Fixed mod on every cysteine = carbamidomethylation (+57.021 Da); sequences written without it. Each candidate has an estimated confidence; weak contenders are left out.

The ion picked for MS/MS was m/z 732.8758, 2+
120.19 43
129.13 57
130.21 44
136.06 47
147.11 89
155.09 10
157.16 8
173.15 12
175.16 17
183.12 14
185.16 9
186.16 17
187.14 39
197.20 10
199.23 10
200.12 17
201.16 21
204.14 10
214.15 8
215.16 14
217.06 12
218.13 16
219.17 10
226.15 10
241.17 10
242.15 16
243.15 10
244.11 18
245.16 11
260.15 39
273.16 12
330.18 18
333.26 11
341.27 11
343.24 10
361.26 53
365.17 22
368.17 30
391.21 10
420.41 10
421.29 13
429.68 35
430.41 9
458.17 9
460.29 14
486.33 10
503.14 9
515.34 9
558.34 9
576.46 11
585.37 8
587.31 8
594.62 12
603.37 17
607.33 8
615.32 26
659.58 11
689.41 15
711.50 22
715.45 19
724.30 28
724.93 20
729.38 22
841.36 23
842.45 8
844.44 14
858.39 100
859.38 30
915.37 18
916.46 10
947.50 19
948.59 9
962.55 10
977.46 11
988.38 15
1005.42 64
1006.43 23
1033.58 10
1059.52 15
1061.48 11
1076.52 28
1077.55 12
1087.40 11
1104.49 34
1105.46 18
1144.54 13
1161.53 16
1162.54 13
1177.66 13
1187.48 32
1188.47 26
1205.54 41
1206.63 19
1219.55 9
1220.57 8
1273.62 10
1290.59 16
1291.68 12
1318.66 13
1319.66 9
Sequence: KMQAQM[Oxidation]KELWR
Certainty: confident, 98%
Alternatives: none found
Formula: C63H105N19O17S2
Calculated monoisotopic mass: 1463.7377 Da
Matched intensity: 18%
Cleavages seen: 5 of 10
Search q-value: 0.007
Protein match: Myosin-14 (MYH14, Q7Z406)
Peak identities:
| m/z | ion |
|---|---|
| 175.16 | y1 |
| 361.26 | y2 |
| 1006.43 | y7 |
| 1205.54 | y9 |
| 260.15 | b2 |
| 587.31 | b5 |
| 1104.49 | b9 |
| 1290.59 | b10 |
| 157.16 | y1-H2O |
| 1059.52 | y8-H2O |
| 242.15 | b2-H2O |
| 844.44 | b7-H2O |
| 603.37 | y4 or y9²⁺ |
| 1105.46 | b9 iso1 |
| 1206.63 | y9 iso1 |
| 1291.68 | b10 iso1 |

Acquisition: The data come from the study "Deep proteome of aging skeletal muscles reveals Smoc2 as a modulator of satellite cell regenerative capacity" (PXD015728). The sample under study is from Homo sapiens. The proteins underwent trypsin digestion. Instrument for these spectra: Orbitrap Fusion Lumos. Fragments were measured at unit resolution, so match them within 0.5 m/z.